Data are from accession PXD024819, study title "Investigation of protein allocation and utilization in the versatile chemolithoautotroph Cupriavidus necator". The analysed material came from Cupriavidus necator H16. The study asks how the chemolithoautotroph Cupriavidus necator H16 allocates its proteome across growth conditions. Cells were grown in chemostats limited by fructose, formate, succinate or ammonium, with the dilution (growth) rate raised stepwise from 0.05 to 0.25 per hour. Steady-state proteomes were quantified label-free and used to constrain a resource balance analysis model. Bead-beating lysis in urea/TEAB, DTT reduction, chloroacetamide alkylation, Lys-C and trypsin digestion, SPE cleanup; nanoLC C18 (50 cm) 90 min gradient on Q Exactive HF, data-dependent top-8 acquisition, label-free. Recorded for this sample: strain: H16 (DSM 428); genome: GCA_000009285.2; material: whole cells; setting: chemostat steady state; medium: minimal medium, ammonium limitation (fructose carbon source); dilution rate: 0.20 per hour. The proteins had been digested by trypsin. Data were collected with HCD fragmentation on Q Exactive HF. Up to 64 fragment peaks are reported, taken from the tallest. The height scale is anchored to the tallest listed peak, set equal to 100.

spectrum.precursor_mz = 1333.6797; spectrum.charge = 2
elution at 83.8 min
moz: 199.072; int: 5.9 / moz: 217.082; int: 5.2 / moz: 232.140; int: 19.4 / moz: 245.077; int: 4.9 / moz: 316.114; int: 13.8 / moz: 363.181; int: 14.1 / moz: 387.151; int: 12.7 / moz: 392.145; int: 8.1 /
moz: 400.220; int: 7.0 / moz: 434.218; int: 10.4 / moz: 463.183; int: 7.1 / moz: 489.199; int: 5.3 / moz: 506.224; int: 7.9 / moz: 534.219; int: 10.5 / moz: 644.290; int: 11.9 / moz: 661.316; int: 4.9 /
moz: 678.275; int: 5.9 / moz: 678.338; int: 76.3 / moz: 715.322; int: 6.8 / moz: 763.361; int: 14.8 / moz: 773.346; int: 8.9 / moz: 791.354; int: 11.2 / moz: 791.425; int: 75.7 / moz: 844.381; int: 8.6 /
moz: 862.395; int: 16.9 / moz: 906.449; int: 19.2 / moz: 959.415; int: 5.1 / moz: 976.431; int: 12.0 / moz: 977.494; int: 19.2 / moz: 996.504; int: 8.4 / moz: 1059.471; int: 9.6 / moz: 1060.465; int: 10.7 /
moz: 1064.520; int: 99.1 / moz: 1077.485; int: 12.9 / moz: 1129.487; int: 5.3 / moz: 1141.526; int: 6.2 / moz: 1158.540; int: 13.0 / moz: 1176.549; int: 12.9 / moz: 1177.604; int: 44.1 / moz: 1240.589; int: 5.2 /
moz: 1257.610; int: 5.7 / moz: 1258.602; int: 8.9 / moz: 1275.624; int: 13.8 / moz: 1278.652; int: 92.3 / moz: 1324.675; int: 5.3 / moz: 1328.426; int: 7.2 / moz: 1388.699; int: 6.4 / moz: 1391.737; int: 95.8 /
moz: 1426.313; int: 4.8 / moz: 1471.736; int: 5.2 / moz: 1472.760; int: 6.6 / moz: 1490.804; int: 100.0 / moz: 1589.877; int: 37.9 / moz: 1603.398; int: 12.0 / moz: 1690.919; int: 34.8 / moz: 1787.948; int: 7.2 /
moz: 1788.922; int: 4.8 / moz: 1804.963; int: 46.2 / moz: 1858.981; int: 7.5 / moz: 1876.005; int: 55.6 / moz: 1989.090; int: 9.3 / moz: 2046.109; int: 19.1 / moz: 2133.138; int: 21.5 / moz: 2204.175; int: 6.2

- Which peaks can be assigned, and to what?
  232.140  y2 +GR
363.181  y3 +M
434.218  y4 +A
678.338  y6 +PF
791.425  y7 +L
906.449  y8 +D
977.494  y9 +A
1064.520  y10 +S
1177.604  y11 +I
1278.652  y12 +T
1391.737  y13 +L
1490.804  y14 +V
1589.877  y15 +V
1690.919  y16 +T
1804.963  y17 +N
1876.005  y18 +A
1989.090  y19 +L
2046.109  y20 +G
2133.138  y21 +S
2204.175  y22 +A
392.145  b3 +FN[+0.9840]E
463.183  b4 +A
534.219  b5 +A
678.275  b7 +SG
791.354  b8 +L
862.395  b9 +A
976.431  b10 +N
1077.485  b11 +T
1176.549  b12 +V
1275.624  b13 +V
1388.699  b14 +L
661.316  y6-NH3
1787.948  y17-NH3
1858.981  y18-NH3
773.346  b8-H2O
844.381  b9-H2O
959.415  b10-NH3
1059.471  b11-H2O
1060.465  b11-NH3
1158.540  b12-H2O
1257.610  b13-H2O
1258.602  b13-NH3
1471.736  b15-H2O
506.224  a5
763.361  a8
1324.675  p-H2O²⁺
217.082  internal N[+0.9840]E-CO
245.077  internal N[+0.9840]E
316.114  internal N[+0.9840]EA
387.151  internal N[+0.9840]EAA
400.220  internal LANT

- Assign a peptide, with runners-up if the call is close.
  FN[+0.9840]EAASGLANTVVLTISADLPFAMGR (98%)